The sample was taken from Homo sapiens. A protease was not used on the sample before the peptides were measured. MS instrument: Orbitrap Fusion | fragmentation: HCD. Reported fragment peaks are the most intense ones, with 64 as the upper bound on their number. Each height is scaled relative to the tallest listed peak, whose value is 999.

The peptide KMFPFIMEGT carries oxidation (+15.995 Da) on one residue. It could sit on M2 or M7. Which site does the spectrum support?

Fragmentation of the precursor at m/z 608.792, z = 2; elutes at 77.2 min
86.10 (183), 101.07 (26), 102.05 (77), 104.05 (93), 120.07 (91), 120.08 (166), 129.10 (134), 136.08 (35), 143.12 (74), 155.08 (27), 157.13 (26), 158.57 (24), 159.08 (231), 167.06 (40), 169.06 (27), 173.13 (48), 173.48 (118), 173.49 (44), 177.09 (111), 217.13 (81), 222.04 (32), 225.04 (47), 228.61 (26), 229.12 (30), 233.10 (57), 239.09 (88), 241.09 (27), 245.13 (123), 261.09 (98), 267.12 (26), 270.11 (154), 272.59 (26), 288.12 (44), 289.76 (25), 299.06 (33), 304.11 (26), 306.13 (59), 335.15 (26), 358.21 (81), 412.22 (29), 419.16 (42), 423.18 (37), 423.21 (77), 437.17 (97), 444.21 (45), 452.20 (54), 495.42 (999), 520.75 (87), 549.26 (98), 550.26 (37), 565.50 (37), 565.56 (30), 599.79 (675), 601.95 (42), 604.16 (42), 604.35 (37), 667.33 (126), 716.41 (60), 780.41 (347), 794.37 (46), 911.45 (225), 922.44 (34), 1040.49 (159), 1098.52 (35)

The modification resides on M2; written in full, KM[Oxidation]FPFIMEGT. Take y4 at 437.17, b5 at 667.33 and b6 at 780.41: this evidence fits M2 and not M7.

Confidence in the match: 0.99
Peaks accounted for: 120.07 y1 | 177.09 y2 | 306.13 y3 | 437.17 y4 | 550.26 y5 | 794.37 y7 | 423.21 b3 | 667.33 b5 | 780.41 b6 | 911.45 b7 | 1040.49 b8 | 520.75 b8^2 | 549.26 b9^2 | 102.05 y1-H2O | 159.08 y2-H2O | 288.12 y3-H2O | 419.16 y4-H2O | 716.41 b6-CH4SO | 599.79 prec-H2O^2 | 217.13 int(FP-CO) | 233.10 int(ME-CO) | 245.13 int(FP) | 261.09 int(ME) | 358.21 int(PFI) | 86.10 immonium L/I | 104.05 immonium M | 120.08 immonium F